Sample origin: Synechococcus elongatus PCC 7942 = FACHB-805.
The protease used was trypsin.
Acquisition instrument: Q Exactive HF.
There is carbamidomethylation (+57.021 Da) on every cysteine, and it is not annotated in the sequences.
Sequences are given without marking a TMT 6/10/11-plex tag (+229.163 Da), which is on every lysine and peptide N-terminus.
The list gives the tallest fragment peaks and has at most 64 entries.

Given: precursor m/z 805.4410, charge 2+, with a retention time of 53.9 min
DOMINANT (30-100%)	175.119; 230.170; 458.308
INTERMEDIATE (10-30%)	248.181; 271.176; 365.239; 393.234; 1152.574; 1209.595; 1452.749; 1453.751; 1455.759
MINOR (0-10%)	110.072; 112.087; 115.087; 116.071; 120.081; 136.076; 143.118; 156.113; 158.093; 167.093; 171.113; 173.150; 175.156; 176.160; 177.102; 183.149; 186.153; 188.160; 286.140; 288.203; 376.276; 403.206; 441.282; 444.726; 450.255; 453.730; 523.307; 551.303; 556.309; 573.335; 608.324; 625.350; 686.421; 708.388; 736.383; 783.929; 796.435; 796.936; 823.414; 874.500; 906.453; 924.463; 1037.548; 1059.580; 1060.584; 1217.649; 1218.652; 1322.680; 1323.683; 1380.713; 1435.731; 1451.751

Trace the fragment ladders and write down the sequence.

With m/z 805.4410 and charge 2+, the precursor has a neutral mass of 1608.867 Da.

Take water plus a proton (19.018) as the start and read the y series from the C-terminus:
y1 175.119: +156.101 = R
y2 288.203: +113.084 = L/I
y4 458.308: +170.105 = possibly A + V, or G + L/I (order not shown)
y5 573.335: +115.027 = D
y6 686.421: +113.086 = L/I
y8 874.500: +188.079 = possibly G + M, or S + T (order not shown)
y10 1059.580: +185.080 = possibly A + N, or G + Q (order not shown)
y12 1217.649: +158.069 = possibly A + S, or G + T (order not shown)
Last y ion to whole peptide (MH+): 392.23 = Y with the terminal +229.16

b series | from N-terminus | start H+ (1.007):
b1 393.234: +392.227 = Y with the terminal +229.16
b2 450.255: +57.021 = G
b3 551.303: +101.048 = T
b4 608.324: +57.021 = G
b5 736.383: +128.059 = Q
b6 823.414: +87.031 = S
b7 924.463: +101.049 = T
b8 1037.548: +113.085 = L/I
b9 1152.574: +115.026 = D
b10 1209.595: +57.021 = G
b11 1322.680: +113.085 = L/I
From the final b ion to the full peptide (MH+, water subtracted): 269.18 = possibly L/I + R (order not shown)

Peptide matched to the spectrum: YGTGQSTLDGIIR, computed mass 1608.867 Da. Telling L from I takes more than these masses.

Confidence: almost certain, 99%
Explained peaks: R-NH3 immonium = 112.087, Y immonium = 136.076, int(GI-CO) = 143.118, y1-NH3 = 158.093, int(GI) = 171.113, y1 = 175.119, intact tag = 230.170, y2-NH3 = 271.176, int(LDG) = 286.140, y2 = 288.203, a1 = 365.239, b1 = 393.234, y4-NH3 = 441.282, b2 = 450.255, y4 = 458.308, a3 = 523.307, b3 = 551.303, y5-NH3 = 556.309, y5 = 573.335, b4 = 608.324, y6 = 686.421, a5 = 708.388, b5 = 736.383, prec-H2O++ = 796.435, prec-NH3++ = 796.936, b6 = 823.414, y8 = 874.500, b7-H2O = 906.453, b7 = 924.463, b8 = 1037.548, y10 = 1059.580, y10 isotope = 1060.584, b9 = 1152.574, b10 = 1209.595, y12 = 1217.649, y12 isotope = 1218.652, b11 = 1322.680, b11 isotope = 1323.683